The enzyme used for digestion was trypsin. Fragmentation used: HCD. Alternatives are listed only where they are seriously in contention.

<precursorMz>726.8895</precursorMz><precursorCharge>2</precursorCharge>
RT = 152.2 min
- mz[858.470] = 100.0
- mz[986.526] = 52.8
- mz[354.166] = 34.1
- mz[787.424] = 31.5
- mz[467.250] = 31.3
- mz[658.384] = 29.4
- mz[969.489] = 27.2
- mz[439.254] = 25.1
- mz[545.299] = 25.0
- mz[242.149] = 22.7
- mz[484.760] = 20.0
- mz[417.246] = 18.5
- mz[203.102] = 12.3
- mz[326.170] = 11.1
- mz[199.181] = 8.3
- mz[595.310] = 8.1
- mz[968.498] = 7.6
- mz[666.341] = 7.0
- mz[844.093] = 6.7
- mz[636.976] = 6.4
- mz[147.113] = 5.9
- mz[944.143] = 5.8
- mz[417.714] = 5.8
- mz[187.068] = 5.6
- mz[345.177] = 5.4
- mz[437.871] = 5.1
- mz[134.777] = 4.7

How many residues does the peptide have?
13 residues.

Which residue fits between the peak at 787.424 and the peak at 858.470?
That is a gap of 71.046, so it matches alanine (A) (residue mass 71.037).

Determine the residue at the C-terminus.
It is lysine (K).

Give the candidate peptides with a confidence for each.
1. [Gln->pyro-Glu]-QELIQAEIQNGVK | high

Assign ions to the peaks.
[(147.113, "y1+"), (242.149, "internal-IQ"), (326.170, "a3+"), (354.166, "b3+"), (417.246, "y4+"), (439.254, "a4+"), (467.250, "b4+"), (484.760, "y9-H2O++"), (545.299, "y5+"), (595.310, "b5+"), (658.384, "y6+"), (666.341, "b6+"), (787.424, "y7+"), (858.470, "y8+"), (969.489, "y9-NH3+"), (986.526, "y9+")]

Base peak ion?
The peak at m/z 858.470 is y8+: the last 8 residues (AEIQNGVK), charge 1+.